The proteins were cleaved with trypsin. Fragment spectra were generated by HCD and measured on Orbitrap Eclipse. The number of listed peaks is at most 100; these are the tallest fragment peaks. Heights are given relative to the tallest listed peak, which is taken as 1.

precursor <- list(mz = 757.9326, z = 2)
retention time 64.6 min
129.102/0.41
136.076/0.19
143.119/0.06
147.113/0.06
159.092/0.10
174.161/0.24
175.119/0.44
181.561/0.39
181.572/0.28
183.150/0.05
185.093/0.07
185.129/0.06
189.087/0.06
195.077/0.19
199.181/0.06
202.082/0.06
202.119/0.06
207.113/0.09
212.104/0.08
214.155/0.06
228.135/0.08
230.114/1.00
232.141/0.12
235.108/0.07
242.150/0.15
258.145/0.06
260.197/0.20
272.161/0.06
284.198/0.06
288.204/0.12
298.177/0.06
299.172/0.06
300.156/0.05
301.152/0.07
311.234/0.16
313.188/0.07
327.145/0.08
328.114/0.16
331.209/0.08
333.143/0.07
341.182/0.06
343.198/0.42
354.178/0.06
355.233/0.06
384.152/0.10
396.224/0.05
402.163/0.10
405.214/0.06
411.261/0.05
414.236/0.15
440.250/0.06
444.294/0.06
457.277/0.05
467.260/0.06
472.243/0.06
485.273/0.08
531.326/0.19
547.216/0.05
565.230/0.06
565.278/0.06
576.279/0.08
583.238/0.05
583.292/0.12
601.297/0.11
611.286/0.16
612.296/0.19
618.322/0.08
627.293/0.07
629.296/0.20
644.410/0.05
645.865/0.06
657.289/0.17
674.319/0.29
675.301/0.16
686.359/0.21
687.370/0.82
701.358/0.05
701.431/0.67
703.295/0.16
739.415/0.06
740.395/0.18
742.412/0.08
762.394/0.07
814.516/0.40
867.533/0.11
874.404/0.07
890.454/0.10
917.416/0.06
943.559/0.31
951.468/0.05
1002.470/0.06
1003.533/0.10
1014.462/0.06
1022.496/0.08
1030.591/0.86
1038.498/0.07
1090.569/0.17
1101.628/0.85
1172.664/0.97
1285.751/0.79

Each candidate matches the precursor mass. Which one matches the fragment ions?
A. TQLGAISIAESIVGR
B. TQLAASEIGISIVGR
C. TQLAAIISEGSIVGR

B, namely TQLAASEIGISIVGR. The b and y ion matches total 9 for A, 17 for B and 13 for C.

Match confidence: very strong
Peak labels: 175.119 y1; 185.129 int(LA); 202.119 a2; 212.104 b2-H2O; 214.155 int(QL-CO); 230.114 b2; 232.141 y2; 242.150 int(QL); 258.145 int(GIS); 284.198 int(IGI); 300.156 int(EIG); 313.188 int(QLA); 331.209 y3; 343.198 b3; 396.224 b4-H2O; 414.236 b4; 444.294 y4; 457.277 a5; 467.260 b5-H2O; 485.273 b5; 531.326 y5; 644.410 y6; 701.431 y7; 814.516 y8; 943.559 y9; 1030.591 y10; 1101.628 y11; 1172.664 y12; 1285.751 y13